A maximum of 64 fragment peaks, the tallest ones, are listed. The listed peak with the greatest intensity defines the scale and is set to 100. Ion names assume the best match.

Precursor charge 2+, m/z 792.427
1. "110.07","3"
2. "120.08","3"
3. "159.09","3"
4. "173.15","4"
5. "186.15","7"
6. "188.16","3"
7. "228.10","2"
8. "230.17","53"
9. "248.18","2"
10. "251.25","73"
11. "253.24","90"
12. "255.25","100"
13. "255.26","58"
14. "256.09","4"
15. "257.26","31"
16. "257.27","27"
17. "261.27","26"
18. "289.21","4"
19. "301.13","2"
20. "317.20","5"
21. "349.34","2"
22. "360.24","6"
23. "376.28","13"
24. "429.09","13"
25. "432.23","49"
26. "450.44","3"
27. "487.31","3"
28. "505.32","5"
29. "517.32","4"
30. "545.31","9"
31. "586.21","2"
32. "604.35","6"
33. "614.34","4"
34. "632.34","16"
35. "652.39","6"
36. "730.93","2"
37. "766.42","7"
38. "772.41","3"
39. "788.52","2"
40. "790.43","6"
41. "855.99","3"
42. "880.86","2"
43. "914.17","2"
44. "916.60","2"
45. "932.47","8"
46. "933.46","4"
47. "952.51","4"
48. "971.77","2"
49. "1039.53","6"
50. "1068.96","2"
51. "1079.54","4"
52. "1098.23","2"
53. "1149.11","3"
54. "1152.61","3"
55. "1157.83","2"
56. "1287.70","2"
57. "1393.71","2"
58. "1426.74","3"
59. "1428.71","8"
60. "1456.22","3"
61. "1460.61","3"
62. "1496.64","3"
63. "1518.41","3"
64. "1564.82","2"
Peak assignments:
  376.28 y1 +K[+229.1629]
  505.32 y2 +E
  652.39 y3 +F
  766.42 y4 +N
  952.51 y5 +W
  1039.53 y6 +S
  1152.61 y7 +I
  317.20 b1 +[+229.1629]-S
  432.23 b2 +D
  545.31 b3 +I
  632.34 b4 +S
  932.47 b6 +WN
  1079.54 b7 +F
  487.31 y2-H2O
  614.34 b4-H2O
  289.21 a1
  517.32 a3
  604.35 a4
  120.08 imm(F)
  159.09 imm(W)
  230.17 intact tag
Sequence: [+229.1629]-SDISWNFEK[+229.1629]
Reliability: very strong, 99%
Theoretical neutral mass: 1582.8397 Da | Intensity explained: 29% | Bonds covered: 8 of 8 | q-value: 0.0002 | Neutral mass: 1582.839 Da

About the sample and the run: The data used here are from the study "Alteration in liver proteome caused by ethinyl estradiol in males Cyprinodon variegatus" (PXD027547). This one is from Cyprinodon variegatus. Recorded for this sample: run type: fraction series; material: liver; sex: male; TMT mix: 5 ethinyl estradiol 100 ng/L pools and 5 solvent control (DMSO) pools; time: 7 days exposure. For digestion, trypsin was used. Data acquired on LTQ Orbitrap Elite.